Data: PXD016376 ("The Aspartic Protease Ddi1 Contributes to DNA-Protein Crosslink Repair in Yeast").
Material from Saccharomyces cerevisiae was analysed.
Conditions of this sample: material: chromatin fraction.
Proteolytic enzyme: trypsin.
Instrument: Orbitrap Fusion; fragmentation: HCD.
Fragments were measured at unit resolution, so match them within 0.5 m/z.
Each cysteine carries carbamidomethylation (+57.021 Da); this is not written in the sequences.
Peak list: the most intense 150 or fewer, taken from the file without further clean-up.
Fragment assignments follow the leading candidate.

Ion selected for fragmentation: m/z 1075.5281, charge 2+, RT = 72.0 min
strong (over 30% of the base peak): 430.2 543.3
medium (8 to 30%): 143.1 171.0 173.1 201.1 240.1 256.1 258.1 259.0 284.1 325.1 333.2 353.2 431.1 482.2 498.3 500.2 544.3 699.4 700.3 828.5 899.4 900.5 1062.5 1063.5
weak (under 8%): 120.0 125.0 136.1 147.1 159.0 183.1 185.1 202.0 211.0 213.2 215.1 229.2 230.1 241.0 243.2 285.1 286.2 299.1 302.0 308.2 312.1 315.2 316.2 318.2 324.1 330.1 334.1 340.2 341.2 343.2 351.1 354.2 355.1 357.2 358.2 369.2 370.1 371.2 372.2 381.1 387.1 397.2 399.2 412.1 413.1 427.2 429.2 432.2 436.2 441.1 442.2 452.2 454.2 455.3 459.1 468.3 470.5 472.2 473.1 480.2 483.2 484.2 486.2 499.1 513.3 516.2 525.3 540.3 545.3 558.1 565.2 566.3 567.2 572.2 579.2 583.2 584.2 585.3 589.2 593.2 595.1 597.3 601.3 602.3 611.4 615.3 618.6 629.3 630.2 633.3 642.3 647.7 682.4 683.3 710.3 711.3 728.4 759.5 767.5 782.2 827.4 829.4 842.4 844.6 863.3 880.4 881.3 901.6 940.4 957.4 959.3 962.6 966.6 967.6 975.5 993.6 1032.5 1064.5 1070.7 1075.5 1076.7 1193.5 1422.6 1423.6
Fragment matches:
| m/z | ion |
|---|---|
| 147.1 | y1+ |
| 333.2 | y2+ |
| 430.2 | y3+ |
| 543.3 | y4+ |
| 642.3 | y5+ |
| 699.4 | y6+ |
| 828.5 | y7+ |
| 899.4 | y8+ |
| 1062.5 | y9+ |
| 1193.5 | y10+ |
| 1422.6 | y12+ |
| 171.0 | b2+ |
| 258.1 | b3+ |
| 500.2 | b5+ |
| 629.3 | b6+ |
| 728.4 | b7+ |
| 842.4 | b8+ |
| 957.4 | b9+ |
| 412.1 | y3-H2O+ |
| 525.3 | y4-H2O+ |
| 682.4 | y6-NH3+ |
| 240.1 | b3-H2O+ |
| 353.2 | b4-H2O+ |
| 482.2 | b5-H2O+ |
| 710.3 | b7-H2O+ |
| 940.4 | b9-NH3+ |
| 143.1 | a2+ |
| 343.2 | a4+ |
| 472.2 | a5+ |
| 601.3 | a6+ |
| 159.0 | immonium W |
| 431.1 | y3+ isotope |
| 483.2 | b5-H2O+ isotope |
| 544.3 | y4+ isotope |
| 711.3 | b7-H2O+ isotope |
| 900.5 | y8+ isotope |
| 1063.5 | y9+ isotope |
Proposed peptide: GLSLEEVNDMYAEGVLPWK (firm)
Formula: C97H148N22O31S; Share of listed intensity explained: 48%; Bonds covered: 16 of 18; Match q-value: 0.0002; Order taken from the database: G1-L2, L4-E5